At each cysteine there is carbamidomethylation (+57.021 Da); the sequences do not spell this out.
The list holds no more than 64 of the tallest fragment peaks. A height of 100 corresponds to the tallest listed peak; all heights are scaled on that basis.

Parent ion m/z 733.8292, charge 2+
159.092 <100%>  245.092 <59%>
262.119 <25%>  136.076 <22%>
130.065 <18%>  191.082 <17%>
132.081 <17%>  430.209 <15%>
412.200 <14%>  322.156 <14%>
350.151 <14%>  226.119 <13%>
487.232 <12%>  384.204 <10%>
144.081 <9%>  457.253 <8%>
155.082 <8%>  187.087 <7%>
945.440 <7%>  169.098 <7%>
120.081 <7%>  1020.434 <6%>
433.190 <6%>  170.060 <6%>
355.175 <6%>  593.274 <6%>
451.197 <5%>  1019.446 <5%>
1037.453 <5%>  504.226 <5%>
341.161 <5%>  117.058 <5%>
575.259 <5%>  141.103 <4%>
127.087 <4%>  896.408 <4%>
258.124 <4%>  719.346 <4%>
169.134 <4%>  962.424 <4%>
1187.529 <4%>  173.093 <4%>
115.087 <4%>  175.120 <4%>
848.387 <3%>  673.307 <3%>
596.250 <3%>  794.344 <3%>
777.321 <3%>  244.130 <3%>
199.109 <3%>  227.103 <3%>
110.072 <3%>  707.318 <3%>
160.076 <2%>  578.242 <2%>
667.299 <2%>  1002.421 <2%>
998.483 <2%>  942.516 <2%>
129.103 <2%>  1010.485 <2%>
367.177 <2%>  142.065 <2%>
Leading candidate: YWTAANSWGPAWG
Confidence: 0.99
Modified residues: none | Precursor mass error: +1.6 ppm | Matched intensity: 60% | Source protein: Tubulointerstitial nephritis antigen-like (TINAGL1, Q9GZM7) | Organism: Homo sapiens
Assigned peaks: 262.12 y2, 430.21 y4, 487.23 y5, 673.31 y6, 350.15 b2, 451.20 b3, 593.27 b5, 707.32 b6, 794.34 b7, 1037.45 b9, 412.20 y4-H2O, 433.19 b3-H2O, 504.23 b4-H2O, 575.26 b5-H2O, 777.32 b7-NH3, 962.42 b8-H2O, 1019.45 b9-H2O, 1020.43 b9-NH3, 1187.53 b11-H2O, 322.16 a2, 127.09 int. GP-CO, 141.10 int. PA-CO, 155.08 int. GP, 169.10 int. PA, 173.09 int. TA, 226.12 int. GPA, 244.13 int. TAA, 258.12 int. AW, 341.16 int. WGP, 355.18 int. PAW, 136.08 imm. Y, 159.09 imm. W

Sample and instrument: Taxonomy: Homo sapiens. Fragmentation technique: HCD.